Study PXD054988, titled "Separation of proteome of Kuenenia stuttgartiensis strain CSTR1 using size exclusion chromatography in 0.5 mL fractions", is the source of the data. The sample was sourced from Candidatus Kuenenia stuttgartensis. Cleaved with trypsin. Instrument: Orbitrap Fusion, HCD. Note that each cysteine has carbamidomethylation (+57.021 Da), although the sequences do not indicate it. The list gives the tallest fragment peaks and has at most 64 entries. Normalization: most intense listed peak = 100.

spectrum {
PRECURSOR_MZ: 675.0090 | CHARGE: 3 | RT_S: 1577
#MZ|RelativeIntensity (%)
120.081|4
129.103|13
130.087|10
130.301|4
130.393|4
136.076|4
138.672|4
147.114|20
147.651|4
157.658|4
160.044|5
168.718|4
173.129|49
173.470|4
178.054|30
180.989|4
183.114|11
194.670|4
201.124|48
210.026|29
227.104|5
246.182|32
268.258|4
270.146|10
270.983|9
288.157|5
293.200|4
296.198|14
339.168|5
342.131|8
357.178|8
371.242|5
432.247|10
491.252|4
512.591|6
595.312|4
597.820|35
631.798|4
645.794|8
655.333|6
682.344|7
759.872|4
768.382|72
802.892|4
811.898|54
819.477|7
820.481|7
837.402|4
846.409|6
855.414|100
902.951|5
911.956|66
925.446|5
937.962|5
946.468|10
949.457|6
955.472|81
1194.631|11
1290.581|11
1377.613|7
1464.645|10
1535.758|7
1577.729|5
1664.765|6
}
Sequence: ISLSSPEDIRGWSYGEVK - 99%
Calculated monoisotopic mass: 2022.0058 Da; Mass error: -0.3 ppm; Matched intensity: 76%; Backbone bonds with an ion: 13 of 17; Protein match: DNA-directed RNA polymerase subunit beta' (rpoC, Q1Q127); Observed mass: 2022.005 Da
What each peak is:
ion	m/z
y15++	855.414
y17++	955.472
y13++	768.382
y16++	911.956
y14++	811.898
a2	173.129
b2	201.124
y10++	597.820
y2	246.182
y1	147.114
b3-H2O	296.198
y1-H2O	129.103
b2-H2O	183.114
y10	1194.631
int SLS-H2O	270.146
y4	432.247
y1-NH3	130.087
y17-H2O++	946.468
int PED	342.131
y13	1535.758
y6	682.344
y15-H2O++	846.409
y11++	655.333
int SLS	288.157
y8	925.446
y16-H2O++	902.951
int PE	227.104
y5	595.312
y14-H2O++	802.892
immonium Y	136.076
y13-NH3++	759.872